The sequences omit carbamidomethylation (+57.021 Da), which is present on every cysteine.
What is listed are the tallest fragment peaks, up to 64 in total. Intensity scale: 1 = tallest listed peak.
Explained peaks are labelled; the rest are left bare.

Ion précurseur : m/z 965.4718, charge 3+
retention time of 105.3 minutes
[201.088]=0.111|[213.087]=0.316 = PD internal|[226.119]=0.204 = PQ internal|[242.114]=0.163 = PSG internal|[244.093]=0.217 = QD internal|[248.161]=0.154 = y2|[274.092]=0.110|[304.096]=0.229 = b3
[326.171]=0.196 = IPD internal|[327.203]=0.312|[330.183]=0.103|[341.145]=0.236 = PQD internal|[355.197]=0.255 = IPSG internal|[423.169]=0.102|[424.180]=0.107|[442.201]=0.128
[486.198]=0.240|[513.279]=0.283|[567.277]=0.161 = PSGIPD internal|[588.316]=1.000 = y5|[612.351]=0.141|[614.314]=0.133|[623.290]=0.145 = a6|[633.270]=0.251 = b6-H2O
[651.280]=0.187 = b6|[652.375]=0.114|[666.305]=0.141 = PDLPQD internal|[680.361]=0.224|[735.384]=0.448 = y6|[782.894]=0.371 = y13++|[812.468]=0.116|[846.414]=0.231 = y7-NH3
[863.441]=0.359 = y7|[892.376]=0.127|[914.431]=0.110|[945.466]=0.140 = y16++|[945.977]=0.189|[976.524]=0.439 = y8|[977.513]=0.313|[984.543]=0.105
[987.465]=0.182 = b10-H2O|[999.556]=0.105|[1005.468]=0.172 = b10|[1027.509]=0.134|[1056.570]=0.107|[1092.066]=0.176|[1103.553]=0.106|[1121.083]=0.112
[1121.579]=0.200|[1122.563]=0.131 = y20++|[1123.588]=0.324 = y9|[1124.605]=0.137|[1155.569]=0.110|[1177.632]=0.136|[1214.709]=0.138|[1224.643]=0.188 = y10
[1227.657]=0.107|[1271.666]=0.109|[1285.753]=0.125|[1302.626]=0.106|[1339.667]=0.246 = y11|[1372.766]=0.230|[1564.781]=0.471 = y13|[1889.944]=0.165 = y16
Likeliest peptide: MGN[Deamidated]FSIPSGIPDLPQDTFIQFPGWTK
ID confidence: 0.99
Other possibilities: none close
Modifications: deamidation on N3
Chemical formula: C135H196N30O39S
Calculated mass: 2893.3997 Da
Precursor error: -2.1 ppm
Matched intensity: 60%
Protein: Beta-galactosidase (GLB1, P16278)
Location: 553-578
Taxon: Homo sapiens
Measured neutral mass: 2893.394 Da
Order not fixed by the main ion series: M1-N3, F4-I6, P7-I10, P11-L13, P14-Q15, P22-W24, T25-K26

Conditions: This one is from Homo sapiens. The sample: material: lung tissue; clinical group: lung adenocarcinoma tumor; method: nanoLC-MS/MS, Q Exactive Plus, data-dependent, label-free. Fragmentation: HCD.